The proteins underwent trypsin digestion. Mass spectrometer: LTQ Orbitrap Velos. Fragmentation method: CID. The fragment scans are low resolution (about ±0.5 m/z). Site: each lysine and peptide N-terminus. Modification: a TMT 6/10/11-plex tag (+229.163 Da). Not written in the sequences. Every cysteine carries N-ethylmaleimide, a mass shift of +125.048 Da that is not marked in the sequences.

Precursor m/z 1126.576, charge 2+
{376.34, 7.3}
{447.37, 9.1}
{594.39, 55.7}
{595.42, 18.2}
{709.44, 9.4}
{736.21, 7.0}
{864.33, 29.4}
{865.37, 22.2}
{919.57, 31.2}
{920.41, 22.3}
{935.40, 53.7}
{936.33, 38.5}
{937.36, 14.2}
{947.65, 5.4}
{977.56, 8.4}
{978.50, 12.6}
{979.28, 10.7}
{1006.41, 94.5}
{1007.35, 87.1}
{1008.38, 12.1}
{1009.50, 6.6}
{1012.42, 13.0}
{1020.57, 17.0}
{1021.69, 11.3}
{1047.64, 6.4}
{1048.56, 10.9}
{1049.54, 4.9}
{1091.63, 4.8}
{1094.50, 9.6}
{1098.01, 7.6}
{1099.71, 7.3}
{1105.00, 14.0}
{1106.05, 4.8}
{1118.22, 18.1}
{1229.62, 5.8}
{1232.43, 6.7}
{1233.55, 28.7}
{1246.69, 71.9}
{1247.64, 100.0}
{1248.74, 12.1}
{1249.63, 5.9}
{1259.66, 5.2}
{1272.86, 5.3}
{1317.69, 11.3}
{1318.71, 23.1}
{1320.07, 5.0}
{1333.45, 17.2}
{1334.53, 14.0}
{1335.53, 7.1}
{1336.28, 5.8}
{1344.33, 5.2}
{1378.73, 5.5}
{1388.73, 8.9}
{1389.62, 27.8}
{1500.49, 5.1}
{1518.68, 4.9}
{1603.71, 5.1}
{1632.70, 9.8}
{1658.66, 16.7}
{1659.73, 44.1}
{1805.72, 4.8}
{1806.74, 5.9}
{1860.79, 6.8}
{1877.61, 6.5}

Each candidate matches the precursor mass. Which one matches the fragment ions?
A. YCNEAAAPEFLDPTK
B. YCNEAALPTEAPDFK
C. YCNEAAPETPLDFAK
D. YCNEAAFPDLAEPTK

The answer is C, YCNEAAPETPLDFAK. Matched b and y ions stand at 7 for A, 7 for B, 16 for C and 8 for D.

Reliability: confident
Assignments: 1006.41 b6, 1246.69 y9, 594.39 y3, 935.40 b5, 936.33 b5+i, 919.57 y6, 864.33 b4, 920.41 y6+i, 595.42 y3+i, 1333.45 b9, 1020.57 y7, 1658.66 b12, 1334.53 b9+i, 978.50 a6, 1021.69 y7+i, 1317.69 y10, 709.44 y4, 447.37 y2, 1388.73 y11, 376.34 y1, 1232.43 b8, 1806.74 b13+i, 1229.62 y9-NH3, 1805.72 b13